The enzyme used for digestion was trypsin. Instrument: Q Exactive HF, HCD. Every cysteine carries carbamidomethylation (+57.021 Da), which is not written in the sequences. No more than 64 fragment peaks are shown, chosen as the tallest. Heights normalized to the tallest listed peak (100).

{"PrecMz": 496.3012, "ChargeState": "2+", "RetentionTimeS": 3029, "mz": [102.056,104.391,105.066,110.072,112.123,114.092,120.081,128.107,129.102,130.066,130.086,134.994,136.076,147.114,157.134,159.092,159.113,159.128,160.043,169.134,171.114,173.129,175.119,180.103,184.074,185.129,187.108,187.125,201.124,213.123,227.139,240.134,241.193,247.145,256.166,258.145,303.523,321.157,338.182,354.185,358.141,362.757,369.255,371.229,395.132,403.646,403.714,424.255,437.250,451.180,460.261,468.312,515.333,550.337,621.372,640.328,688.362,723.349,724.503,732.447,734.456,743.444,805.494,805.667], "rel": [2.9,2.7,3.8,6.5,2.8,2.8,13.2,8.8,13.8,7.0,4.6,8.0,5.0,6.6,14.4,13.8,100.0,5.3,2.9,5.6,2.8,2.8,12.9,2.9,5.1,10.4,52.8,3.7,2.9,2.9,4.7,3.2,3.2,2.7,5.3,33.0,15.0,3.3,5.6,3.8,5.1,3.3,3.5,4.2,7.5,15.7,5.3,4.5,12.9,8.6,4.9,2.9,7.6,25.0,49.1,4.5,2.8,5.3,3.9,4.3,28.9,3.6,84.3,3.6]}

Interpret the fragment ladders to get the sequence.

A neutral mass of 990.588 Da follows from the precursor at m/z 496.3012 with charge 2+.

y-ion series, C-terminus onward, starting at 19.018 (water plus a proton):
y1 175.119: +156.101 = R
y2 338.182: +163.063 = Y
y3 437.250: +99.068 = V
y4 550.337: +113.087 = L/I
y5 621.372: +71.035 = A
y6 734.456: +113.084 = L/I
y7 805.494: +71.038 = A
From the end of the y ladder to the whole peptide (MH+): 186.10 = a gap that could be S + V

b ladder as read from the N-terminus, with a proton (1.007) as the base:
b2 187.108: +186.101 = a gap that could be S + V
b3 258.145: +71.037 = A
b4 371.229: +113.084 = L/I

Combined: [gap 186.101]ALALVYR. These steps give only the mass of each gap. Each L may be isoleucine.

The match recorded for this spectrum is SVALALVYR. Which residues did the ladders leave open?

186.101 Da is SV, whose residues add up to 186.100.
Peptide mass: 990.586 Da (calculated).

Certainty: very high
Labelled peaks: 136.076: Imm-Y, 157.134: int. AL-CO, 159.113: a2+, 171.114: int. VA, 175.119: y1+, 185.129: int. AL, 187.108: b2+, 240.134: b3-H2O+, 256.166: int. ALA, 258.145: b3+, 321.157: y2-NH3+, 338.182: y2+, 371.229: b4+, 424.255: b5-H2O+, 437.250: y3+, 550.337: y4+, 621.372: y5+, 734.456: y6+, 805.494: y7+